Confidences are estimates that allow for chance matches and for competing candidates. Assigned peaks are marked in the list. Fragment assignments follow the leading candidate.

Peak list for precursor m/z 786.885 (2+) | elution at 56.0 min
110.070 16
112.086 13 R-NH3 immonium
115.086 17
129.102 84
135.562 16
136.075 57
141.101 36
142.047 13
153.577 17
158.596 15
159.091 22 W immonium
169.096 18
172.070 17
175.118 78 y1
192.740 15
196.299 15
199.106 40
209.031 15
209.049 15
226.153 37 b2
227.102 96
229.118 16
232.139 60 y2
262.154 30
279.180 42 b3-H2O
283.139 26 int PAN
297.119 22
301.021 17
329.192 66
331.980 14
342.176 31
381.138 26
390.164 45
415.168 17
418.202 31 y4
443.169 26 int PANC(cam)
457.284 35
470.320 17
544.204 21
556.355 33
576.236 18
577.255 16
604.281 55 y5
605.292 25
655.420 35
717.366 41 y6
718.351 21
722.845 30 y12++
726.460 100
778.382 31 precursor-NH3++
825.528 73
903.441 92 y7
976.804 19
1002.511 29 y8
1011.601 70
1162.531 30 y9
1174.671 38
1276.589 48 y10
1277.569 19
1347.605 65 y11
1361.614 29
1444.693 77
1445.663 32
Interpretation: KPANC(cam)VWLWGEGR
Confidence: 99%
Alternatives: -
Modified residues: carbamidomethylation on C5
Molecular formula: C71H105N21O18S
Monoisotopic mass: 1571.7667 Da
Matched intensity: 34%
Cleavages seen: 11 of 12
Observed mass: 1571.755 Da
Residues the ladder does not order: G10-E11
Probable second peptide in the scan: GNPEYWVAVVKPGR (2+), giving 172.070 [b2] | 329.192 [y3] | 457.284 [y4] | 556.355 [y5] | 655.420 [y6] | 726.460 [y7] | 825.528 [y8] | 1011.601 [y9] | 1174.671 [y10]

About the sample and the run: Species sampled: Nitrospira moscoviensis. The sample: run type: fraction series; strain: M-1; genome: NZ_CP011801.1; material: cells; medium: NOB mineral salts medium with nitrite; setting: membrane bioreactor, steady state; extract: soluble protein fraction, high pH reversed-phase fractionated; fraction: high pH fraction 6. The proteins underwent trypsin digestion. Spectrometer: Q Exactive.